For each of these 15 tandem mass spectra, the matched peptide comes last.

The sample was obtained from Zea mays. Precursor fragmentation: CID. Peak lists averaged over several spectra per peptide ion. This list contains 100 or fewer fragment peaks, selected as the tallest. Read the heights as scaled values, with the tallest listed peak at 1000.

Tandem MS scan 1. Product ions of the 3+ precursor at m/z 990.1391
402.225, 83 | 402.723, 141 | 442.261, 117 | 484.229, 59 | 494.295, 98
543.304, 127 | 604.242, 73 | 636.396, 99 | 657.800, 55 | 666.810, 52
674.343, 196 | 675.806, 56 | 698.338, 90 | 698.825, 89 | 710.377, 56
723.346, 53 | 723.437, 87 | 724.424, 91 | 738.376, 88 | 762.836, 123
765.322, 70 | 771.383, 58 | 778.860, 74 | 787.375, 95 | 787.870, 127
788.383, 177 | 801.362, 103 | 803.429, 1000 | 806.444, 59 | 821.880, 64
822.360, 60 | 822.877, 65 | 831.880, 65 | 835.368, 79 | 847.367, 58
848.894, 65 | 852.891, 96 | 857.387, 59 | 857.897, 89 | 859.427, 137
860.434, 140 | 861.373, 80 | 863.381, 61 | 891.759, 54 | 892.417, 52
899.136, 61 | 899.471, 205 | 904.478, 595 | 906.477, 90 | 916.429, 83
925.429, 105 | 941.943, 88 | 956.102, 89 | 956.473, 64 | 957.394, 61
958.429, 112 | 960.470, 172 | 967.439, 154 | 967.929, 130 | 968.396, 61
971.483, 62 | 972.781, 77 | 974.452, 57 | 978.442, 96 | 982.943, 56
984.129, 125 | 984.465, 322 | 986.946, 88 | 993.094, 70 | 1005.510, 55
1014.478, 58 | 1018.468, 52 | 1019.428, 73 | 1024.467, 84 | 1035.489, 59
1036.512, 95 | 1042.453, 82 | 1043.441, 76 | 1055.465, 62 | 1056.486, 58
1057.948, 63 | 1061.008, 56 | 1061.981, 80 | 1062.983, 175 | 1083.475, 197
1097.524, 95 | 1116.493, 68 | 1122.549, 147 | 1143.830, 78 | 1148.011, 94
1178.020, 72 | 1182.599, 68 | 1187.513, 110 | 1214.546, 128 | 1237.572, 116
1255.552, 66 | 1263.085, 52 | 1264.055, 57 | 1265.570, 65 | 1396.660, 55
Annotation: 803.429 is y7, 402.225 is y7²⁺, 904.478 is y8, 1035.489 is y9, 1122.549 is y10, 1237.572 is y11, 698.338 is y13²⁺, 762.836 is y14²⁺, 1055.465 is y20²⁺, 1148.011 is y22²⁺, 1264.055 is y24²⁺, 442.261 is b4, 543.304 is b5, 674.343 is b6, 788.383 is b7, 859.427 is b8, 960.470 is b9, 1018.468 is y9-NH3, 1255.552 is y24-NH3²⁺, 984.129 is precursor-H2O³⁺, 984.465 is precursor-NH3³⁺, 860.434 is b8 M+1
Likeliest peptide: SIIQTMNATQGGELESADSMTPFDVAVR - 90%

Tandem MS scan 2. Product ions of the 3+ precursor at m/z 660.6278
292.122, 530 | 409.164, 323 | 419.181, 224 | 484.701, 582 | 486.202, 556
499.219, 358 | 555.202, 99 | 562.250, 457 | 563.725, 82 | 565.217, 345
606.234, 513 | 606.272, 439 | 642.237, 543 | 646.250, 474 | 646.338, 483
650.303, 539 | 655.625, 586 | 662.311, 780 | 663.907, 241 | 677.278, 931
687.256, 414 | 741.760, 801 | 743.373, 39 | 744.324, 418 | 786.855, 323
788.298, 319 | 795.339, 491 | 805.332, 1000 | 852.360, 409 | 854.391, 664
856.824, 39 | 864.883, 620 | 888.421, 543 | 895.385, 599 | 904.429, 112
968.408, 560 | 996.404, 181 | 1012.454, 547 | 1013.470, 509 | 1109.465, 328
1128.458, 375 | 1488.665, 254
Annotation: 562.250 is y5, 677.278 is y6, 805.332 is y7, 968.408 is y8, 484.701 is y8²⁺, 563.725 is y10²⁺, 642.237 is b6, 854.391 is b8, 1012.454 is b10, 788.298 is y7-NH3, 786.855 is y14-NH3²⁺, 419.181 is b8-NH3²⁺, 1013.470 is b10 M+1
Likeliest peptide: SSSENHLVGTYQDESGNR - 90%

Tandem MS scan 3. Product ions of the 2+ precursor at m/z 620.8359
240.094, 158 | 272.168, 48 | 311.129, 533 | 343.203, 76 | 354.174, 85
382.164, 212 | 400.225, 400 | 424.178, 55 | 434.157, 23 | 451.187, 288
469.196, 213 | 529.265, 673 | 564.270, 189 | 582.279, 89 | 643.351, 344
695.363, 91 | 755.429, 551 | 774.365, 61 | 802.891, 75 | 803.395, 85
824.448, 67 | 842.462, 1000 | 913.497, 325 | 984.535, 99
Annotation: 272.168 is y2, 343.203 is y3, 400.225 is y4, 529.265 is y5, 755.429 is y7, 842.462 is y8, 913.497 is y9, 984.535 is y10, 824.448 is y8-H2O, 240.094 is b2-NH3, 311.129 is b3-NH3, 382.164 is b4-NH3, 469.196 is b5-NH3, 582.279 is b6-NH3, 695.363 is b7-NH3
Likeliest peptide: QQAASLLEGAPR - 99%

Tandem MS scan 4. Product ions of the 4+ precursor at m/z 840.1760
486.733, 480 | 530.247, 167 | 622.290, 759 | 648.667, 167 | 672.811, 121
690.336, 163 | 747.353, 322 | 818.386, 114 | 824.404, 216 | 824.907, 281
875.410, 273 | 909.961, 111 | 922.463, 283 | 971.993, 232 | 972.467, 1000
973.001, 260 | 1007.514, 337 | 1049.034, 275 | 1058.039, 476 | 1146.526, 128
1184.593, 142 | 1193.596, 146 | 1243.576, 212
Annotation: 690.336 is y7, 747.353 is y8, 818.386 is y9, 875.410 is y10, 972.467 is y11, 486.733 is y11²⁺, 530.247 is y12²⁺, 1146.526 is y13, 1243.576 is y14, 622.290 is y14²⁺, 672.811 is y15²⁺, 824.404 is b15²⁺, 922.463 is b17²⁺, 971.993 is b18²⁺, 1007.514 is b19²⁺, 1058.039 is b20²⁺, 1193.596 is b23²⁺, 1049.034 is b20-H2O²⁺, 1184.593 is b23-H2O²⁺, 824.907 is b15²⁺ M+1
Likeliest peptide: PVPELHQAPDVQHQAPVVATPSSPGAGSSSQPGK - 90%

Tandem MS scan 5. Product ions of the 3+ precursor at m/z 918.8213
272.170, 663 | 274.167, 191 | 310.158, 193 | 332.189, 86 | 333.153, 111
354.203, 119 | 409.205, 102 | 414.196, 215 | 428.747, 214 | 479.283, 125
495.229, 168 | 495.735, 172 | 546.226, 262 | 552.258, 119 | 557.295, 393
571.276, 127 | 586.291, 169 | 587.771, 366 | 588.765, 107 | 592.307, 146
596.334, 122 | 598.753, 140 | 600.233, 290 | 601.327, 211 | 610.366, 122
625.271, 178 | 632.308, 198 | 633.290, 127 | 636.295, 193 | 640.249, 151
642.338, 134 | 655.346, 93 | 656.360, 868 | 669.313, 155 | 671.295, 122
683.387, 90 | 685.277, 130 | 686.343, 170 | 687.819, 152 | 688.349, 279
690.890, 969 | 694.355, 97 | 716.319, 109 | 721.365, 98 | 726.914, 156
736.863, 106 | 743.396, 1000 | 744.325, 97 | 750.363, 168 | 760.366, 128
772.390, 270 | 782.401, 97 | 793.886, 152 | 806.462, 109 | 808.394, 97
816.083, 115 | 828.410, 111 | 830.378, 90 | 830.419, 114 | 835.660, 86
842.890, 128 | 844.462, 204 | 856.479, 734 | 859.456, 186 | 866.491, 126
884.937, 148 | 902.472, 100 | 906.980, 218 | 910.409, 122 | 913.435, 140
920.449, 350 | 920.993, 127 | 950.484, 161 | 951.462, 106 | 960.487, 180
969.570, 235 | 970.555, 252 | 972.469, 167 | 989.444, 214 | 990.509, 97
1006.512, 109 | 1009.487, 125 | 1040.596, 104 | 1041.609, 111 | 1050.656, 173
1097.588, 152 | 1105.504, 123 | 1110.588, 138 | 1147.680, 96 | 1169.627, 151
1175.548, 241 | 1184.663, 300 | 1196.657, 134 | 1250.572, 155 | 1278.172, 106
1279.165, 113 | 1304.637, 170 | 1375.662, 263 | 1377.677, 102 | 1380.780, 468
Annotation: 272.170 is y2, 557.295 is y5, 656.360 is y6, 743.396 is y7, 856.479 is y8, 428.747 is y8²⁺, 969.570 is y9, 1040.596 is y10, 1097.588 is y11, 1184.663 is y12, 642.338 is y13²⁺, 1380.780 is y14, 690.890 is y14²⁺, 913.435 is b9, 685.277 is b7-H2O, 600.233 is PC[+57.0215]SASP internal, 601.327 is PILYN internal, 1041.609 is y10 M+1
Likeliest peptide: SIPC[+57.0215]SASPILYNAPVSGAILSVIGDPR - 90%

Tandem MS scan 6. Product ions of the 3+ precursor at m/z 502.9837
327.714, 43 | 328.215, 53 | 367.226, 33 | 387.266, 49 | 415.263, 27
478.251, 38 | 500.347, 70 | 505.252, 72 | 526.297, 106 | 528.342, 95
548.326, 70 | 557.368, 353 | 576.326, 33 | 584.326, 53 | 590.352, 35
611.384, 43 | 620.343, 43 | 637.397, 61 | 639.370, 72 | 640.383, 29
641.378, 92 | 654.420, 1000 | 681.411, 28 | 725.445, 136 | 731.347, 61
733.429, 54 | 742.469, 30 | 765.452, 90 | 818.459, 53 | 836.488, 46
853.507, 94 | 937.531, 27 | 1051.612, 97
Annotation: 387.266 is y3, 500.347 is y4, 557.368 is y5, 1051.612 is y10, 526.297 is y10²⁺, 590.352 is y11²⁺, 328.215 is b3, 654.420 is b6, 327.714 is b6²⁺, 725.445 is b7, 853.507 is b8, 765.452 is y7-NH3, 937.531 is y9-NH3, 637.397 is b6-NH3, 836.488 is b8-NH3, 367.226 is PGLV internal
Likeliest peptide: TLLKPTAQPGLVLR - 99%

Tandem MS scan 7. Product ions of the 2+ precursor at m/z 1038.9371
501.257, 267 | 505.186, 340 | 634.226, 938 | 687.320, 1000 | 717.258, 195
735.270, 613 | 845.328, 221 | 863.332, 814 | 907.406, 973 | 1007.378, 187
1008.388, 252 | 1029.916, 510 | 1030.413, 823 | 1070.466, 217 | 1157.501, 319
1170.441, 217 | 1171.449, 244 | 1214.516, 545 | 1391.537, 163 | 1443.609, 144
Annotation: 501.257 is y4, 687.320 is y6, 907.406 is y8, 1070.466 is y9, 1157.501 is y10, 1214.516 is y11, 1443.609 is y13, 505.186 is b4, 634.226 is b5, 735.270 is b6, 863.332 is b7, 1007.378 is b9, 1170.441 is b10, 717.258 is b6-H2O, 845.328 is b7-H2O, 1029.916 is precursor-H2O²⁺, 1030.413 is precursor-NH3²⁺, 1171.449 is b10 M+1
Likeliest peptide: PYDEETQGSYGYGEEQPK - 99%

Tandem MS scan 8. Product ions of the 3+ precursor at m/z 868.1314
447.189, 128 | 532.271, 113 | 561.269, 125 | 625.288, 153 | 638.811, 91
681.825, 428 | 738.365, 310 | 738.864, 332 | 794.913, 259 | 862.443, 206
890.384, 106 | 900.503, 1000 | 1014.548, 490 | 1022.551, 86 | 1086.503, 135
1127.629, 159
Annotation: 900.503 is y8, 1014.548 is y9, 1127.629 is y10, 447.189 is b4, 890.384 is b8, 1086.503 is b10, 862.443 is precursor-NH3³⁺
Likeliest peptide: SLMDINESPVYLLLNPTINLSQK - 90%

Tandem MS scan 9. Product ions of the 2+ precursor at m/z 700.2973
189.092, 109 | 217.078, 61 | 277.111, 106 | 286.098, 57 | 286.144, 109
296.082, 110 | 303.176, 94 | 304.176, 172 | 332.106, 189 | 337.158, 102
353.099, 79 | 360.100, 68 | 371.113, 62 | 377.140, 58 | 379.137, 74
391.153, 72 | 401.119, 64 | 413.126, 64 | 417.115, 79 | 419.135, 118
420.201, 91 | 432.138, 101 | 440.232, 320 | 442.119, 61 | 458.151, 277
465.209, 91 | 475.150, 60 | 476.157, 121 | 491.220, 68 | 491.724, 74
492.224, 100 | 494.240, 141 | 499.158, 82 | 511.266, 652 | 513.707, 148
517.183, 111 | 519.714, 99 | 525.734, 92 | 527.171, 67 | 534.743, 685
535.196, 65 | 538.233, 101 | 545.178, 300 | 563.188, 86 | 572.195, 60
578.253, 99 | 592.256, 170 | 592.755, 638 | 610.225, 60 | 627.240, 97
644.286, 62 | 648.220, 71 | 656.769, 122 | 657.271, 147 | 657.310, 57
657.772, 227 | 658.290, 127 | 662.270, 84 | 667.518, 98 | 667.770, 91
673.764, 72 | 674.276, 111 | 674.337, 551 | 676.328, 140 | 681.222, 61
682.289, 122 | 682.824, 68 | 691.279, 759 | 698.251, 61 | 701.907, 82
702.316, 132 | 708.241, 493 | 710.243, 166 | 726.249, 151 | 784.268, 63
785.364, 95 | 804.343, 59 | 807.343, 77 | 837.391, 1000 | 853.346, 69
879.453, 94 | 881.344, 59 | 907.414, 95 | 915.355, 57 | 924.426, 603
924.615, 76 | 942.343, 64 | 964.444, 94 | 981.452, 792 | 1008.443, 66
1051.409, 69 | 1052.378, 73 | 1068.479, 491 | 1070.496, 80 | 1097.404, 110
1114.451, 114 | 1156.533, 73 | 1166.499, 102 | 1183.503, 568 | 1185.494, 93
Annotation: 303.176 is y2, 440.232 is y3, 511.266 is y4, 674.337 is y5, 837.391 is y6, 924.426 is y7, 981.452 is y8, 491.220 is y8²⁺, 1068.479 is y9, 534.743 is y9²⁺, 1183.503 is y10, 592.256 is y10²⁺, 656.769 is y11²⁺, 217.078 is b2, 332.106 is b3, 419.135 is b4, 476.157 is b5, 563.188 is b6, 726.249 is b7, 1097.404 is b10, 286.144 is y2-NH3, 494.240 is y4-NH3, 657.310 is y5-NH3, 907.414 is y7-NH3, 525.734 is y9-H2O²⁺, 1166.499 is y10-NH3, 401.119 is b4-H2O, 458.151 is b5-H2O, 545.178 is b6-H2O, 708.241 is b7-H2O, 942.343 is b9-H2O, 535.196 is a6, 698.251 is a7, 691.279 is precursor-H2O²⁺, 337.158 is AHQ internal, 491.724 is y8²⁺ M+1, 657.271 is y11²⁺ M+1, 657.772 is y11²⁺ M+2
Likeliest peptide: SEDSGSYYAHQR - 99%

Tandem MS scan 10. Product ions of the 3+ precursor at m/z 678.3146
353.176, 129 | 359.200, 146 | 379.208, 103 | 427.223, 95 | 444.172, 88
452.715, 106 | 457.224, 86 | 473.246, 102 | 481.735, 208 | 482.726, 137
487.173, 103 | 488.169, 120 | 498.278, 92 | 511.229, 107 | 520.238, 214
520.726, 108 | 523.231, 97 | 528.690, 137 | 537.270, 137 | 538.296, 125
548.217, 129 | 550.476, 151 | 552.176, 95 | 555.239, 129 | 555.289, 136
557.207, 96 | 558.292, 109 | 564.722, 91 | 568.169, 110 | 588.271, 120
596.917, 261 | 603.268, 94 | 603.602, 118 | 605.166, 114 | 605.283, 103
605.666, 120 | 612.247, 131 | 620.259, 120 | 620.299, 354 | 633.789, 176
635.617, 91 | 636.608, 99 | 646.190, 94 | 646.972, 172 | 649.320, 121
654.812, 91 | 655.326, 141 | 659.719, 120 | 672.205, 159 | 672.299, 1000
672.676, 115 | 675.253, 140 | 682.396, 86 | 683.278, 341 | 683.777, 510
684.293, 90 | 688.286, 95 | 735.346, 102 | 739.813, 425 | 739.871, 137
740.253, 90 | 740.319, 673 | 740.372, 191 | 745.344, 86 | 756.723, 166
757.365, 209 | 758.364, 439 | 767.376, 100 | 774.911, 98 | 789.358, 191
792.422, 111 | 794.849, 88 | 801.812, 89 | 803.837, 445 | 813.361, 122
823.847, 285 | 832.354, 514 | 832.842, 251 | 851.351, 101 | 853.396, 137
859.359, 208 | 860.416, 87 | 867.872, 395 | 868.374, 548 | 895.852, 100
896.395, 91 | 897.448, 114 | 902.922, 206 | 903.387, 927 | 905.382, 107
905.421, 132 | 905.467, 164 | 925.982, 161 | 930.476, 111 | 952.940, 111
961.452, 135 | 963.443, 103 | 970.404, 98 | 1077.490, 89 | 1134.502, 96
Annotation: 359.200 is y3, 473.246 is y4, 620.299 is y5, 757.365 is y6, 452.715 is y7²⁺, 961.452 is y8, 603.268 is y10²⁺, 683.278 is y11²⁺, 739.813 is y12²⁺, 803.837 is y13²⁺, 832.354 is y14²⁺, 867.872 is y15²⁺, 903.387 is y16²⁺, 952.940 is y17²⁺, 635.617 is y17³⁺, 427.223 is b5, 555.289 is b6, 740.319 is y6-NH3, 794.849 is y13-H2O²⁺, 823.847 is y14-NH3²⁺, 859.359 is y15-NH3²⁺, 353.176 is b4-NH3, 537.270 is b6-H2O, 672.299 is precursor-H2O³⁺, 683.777 is y11²⁺ M+1, 832.842 is y14²⁺ M+1, 868.374 is y15²⁺ M+1
Likeliest peptide: QVAAGQLC[+57.0215]EDGFHFNPSR - 99%

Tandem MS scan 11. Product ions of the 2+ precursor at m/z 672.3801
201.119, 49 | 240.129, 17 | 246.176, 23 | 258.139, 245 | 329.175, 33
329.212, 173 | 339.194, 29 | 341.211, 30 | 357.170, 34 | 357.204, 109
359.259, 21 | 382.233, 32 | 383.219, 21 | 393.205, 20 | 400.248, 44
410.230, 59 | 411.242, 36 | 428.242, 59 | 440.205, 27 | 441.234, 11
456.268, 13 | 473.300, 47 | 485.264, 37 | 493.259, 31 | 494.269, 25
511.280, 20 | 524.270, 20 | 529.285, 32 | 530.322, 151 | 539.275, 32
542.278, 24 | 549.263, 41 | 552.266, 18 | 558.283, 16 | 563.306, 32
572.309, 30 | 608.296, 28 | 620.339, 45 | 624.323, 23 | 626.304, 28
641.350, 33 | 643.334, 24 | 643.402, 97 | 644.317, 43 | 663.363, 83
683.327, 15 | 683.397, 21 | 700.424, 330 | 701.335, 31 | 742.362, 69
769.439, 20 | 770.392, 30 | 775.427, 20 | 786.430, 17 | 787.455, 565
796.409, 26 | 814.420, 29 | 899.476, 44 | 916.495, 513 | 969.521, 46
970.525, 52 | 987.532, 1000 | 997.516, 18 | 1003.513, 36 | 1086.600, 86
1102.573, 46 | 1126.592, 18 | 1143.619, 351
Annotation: 246.176 is y2, 359.259 is y3, 473.300 is y4, 530.322 is y5, 643.402 is y6, 700.424 is y7, 787.455 is y8, 916.495 is y9, 987.532 is y10, 494.269 is y10²⁺, 1086.600 is y11, 1143.619 is y12, 572.309 is y12²⁺, 201.119 is b2, 258.139 is b3, 357.204 is b4, 428.242 is b5, 644.317 is b7, 701.335 is b8, 814.420 is b9, 456.268 is y4-NH3, 683.397 is y7-NH3, 769.439 is y8-H2O, 899.476 is y9-NH3, 969.521 is y10-H2O, 485.264 is y10-H2O²⁺, 1126.592 is y12-NH3, 563.306 is y12-H2O²⁺, 620.339 is y13-NH3²⁺, 240.129 is b3-H2O, 339.194 is b4-H2O, 410.230 is b5-H2O, 539.275 is b6-H2O, 626.304 is b7-H2O, 683.327 is b8-H2O, 796.409 is b9-H2O, 329.212 is a4, 400.248 is a5, 786.430 is a9, 663.363 is precursor-H2O²⁺, 341.211 is LGVA internal, 357.170 is GVAE internal, 970.525 is y10-H2O M+1
Likeliest peptide: SLGVAESGLGNLVK - 99%

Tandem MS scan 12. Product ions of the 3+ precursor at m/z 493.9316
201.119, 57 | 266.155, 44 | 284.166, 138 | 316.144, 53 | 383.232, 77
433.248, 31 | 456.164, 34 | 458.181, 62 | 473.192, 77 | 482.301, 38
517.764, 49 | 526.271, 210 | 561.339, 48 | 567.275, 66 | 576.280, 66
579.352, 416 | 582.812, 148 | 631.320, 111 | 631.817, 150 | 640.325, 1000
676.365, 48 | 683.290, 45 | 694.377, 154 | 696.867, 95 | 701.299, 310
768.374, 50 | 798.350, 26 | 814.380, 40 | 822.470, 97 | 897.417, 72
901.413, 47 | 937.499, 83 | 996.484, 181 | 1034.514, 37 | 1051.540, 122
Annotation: 284.166 is y2, 383.232 is y3, 482.301 is y4, 579.352 is y5, 694.377 is y6, 822.470 is y7, 937.499 is y8, 1051.540 is y9, 526.271 is y9²⁺, 582.812 is y10²⁺, 640.325 is y11²⁺, 696.867 is y12²⁺, 201.119 is b2, 316.144 is b3, 901.413 is b8, 266.155 is y2-H2O, 676.365 is y6-H2O, 1034.514 is y9-NH3, 517.764 is y9-NH3²⁺, 631.320 is y11-H2O²⁺, 631.817 is y11-NH3²⁺, 768.374 is b7-H2O, 433.248 is PVVH internal, 458.181 is DIND internal, 473.192 is NDKD internal
Likeliest peptide: SIDINDKDPVVHK - 99%

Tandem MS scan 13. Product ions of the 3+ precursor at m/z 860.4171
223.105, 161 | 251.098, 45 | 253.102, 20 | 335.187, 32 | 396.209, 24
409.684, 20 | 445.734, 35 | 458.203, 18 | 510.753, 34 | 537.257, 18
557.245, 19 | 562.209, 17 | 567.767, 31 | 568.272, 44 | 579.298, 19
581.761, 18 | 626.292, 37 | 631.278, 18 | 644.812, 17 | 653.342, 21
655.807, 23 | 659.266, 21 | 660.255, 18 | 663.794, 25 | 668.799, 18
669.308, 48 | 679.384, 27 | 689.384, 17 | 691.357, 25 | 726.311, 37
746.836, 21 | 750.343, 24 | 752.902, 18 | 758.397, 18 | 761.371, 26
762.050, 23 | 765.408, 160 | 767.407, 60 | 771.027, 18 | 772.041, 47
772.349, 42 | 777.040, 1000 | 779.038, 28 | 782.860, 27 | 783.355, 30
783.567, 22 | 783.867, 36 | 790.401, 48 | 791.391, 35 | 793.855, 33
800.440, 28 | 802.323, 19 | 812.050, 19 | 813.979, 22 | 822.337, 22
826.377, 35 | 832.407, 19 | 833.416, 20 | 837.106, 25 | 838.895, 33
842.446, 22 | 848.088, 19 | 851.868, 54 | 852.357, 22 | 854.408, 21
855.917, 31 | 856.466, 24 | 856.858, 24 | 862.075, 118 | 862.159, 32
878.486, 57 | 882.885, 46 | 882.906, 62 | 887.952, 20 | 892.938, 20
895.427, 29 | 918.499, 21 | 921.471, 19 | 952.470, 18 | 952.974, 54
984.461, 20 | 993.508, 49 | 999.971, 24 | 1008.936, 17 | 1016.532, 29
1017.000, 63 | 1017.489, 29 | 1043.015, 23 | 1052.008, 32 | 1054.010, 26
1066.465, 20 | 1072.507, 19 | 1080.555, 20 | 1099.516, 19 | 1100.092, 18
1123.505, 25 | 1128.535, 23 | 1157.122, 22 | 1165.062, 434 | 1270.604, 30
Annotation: 335.187 is y3, 765.408 is y7, 878.486 is y8, 993.508 is y9, 1080.555 is y10, 838.895 is y15²⁺, 895.427 is y16²⁺, 1016.532 is y18²⁺, 1052.008 is y19²⁺, 1165.062 is y21²⁺, 777.040 is y21³⁺, 251.098 is b2, 1270.604 is b11, 750.343 is b13²⁺, 793.855 is b14²⁺, 1066.465 is b19²⁺, 761.371 is y14-H2O²⁺, 1043.015 is y19-H2O²⁺, 659.266 is b6-H2O, 772.349 is b7-H2O, 223.105 is a2, 854.408 is precursor-H2O³⁺, 653.342 is PEAELL internal
Likeliest peptide: SYPEAELLHVMNDSDISMVLSTK - 99%

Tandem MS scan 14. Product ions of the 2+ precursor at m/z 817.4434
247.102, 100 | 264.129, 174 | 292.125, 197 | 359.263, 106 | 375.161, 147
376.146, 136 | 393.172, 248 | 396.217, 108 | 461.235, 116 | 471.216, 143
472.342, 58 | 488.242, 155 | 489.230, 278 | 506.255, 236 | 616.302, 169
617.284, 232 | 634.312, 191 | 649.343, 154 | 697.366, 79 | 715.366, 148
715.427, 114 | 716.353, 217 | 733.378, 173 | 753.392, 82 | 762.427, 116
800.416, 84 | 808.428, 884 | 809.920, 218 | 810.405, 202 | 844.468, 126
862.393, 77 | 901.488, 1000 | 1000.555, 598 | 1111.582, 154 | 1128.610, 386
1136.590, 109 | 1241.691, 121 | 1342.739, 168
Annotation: 359.263 is y3, 472.342 is y4, 715.427 is y6, 844.468 is y7, 901.488 is y8, 1000.555 is y9, 1128.610 is y10, 1241.691 is y11, 1342.739 is y12, 292.125 is b2, 393.172 is b3, 506.255 is b4, 634.312 is b5, 733.378 is b6, 1111.582 is y10-NH3, 375.161 is b3-H2O, 376.146 is b3-NH3, 488.242 is b4-H2O, 489.230 is b4-NH3, 616.302 is b5-H2O, 617.284 is b5-NH3, 715.366 is b6-H2O, 716.353 is b6-NH3, 264.129 is a2, 808.428 is precursor-H2O²⁺
Likeliest peptide: QYTIQVGENELVLK - 99%

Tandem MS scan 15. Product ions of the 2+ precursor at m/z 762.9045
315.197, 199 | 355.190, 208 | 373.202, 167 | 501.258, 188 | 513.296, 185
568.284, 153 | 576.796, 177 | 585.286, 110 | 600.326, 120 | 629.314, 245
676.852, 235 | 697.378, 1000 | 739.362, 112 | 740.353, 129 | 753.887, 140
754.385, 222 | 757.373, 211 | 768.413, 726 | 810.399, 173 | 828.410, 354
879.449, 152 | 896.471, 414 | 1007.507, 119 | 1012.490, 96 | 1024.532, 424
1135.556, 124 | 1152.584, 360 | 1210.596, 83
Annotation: 315.197 is y3, 513.296 is y5, 600.326 is y6, 697.378 is y7, 768.413 is y8, 896.471 is y9, 1024.532 is y10, 1152.584 is y11, 576.796 is y11²⁺, 676.852 is y13²⁺, 373.202 is b4, 501.258 is b5, 629.314 is b6, 757.373 is b7, 828.410 is b8, 1012.490 is b10, 1210.596 is b12, 879.449 is y9-NH3, 1007.507 is y10-NH3, 1135.556 is y11-NH3, 568.284 is y11-NH3²⁺, 355.190 is b4-H2O, 739.362 is b7-H2O, 740.353 is b7-NH3, 810.399 is b8-H2O, 753.887 is precursor-H2O²⁺, 754.385 is precursor-NH3²⁺
Likeliest peptide: TASIQQQAPSPTPAK - 99%